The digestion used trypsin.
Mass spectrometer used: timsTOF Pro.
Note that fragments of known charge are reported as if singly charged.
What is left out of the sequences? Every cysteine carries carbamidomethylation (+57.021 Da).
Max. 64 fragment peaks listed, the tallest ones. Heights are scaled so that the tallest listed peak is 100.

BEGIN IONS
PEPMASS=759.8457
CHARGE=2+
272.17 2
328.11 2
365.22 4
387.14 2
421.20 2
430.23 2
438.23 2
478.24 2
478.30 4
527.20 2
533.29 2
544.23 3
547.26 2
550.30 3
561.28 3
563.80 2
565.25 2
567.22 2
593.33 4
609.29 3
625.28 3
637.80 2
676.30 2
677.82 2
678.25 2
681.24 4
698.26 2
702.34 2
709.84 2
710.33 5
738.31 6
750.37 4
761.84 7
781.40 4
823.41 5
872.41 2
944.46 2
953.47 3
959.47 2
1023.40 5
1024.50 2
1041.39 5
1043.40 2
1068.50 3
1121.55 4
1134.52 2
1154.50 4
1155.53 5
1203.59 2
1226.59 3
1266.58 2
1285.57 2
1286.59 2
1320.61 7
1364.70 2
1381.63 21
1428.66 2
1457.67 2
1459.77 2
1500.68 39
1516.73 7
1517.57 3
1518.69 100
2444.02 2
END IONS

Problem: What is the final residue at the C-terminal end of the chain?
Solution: Lysine, symbol K.

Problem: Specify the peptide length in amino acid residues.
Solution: Length: 14 residues.

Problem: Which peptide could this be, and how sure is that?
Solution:
* HPESN(+0.98)TAGMDIFAK	95%

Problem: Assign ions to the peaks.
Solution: y3 +FAK at 365.22, y4 +I at 478.30, y5 +D at 593.33, y7 +GM at 781.40, y9 +TA at 953.47, y10 +N(+0.98) at 1068.50, y11 +S at 1155.53, y13 +PE at 1381.63, b7 at 738.31, b10 +GMD at 1041.39, b11 +I at 1154.50, y12-H2O at 1266.58, b10-H2O at 1023.40, prec at 1518.69

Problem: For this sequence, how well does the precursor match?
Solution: Calculated m/z: 759.8483; error: -3.4 ppm.

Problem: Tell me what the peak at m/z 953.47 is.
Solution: m/z: 953.47 | Ion: y9 | Description: the last 9 residues (TAGMDIFAK), charge 1+

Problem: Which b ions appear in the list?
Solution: b7, b10 and b11.

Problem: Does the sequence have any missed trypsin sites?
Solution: None present.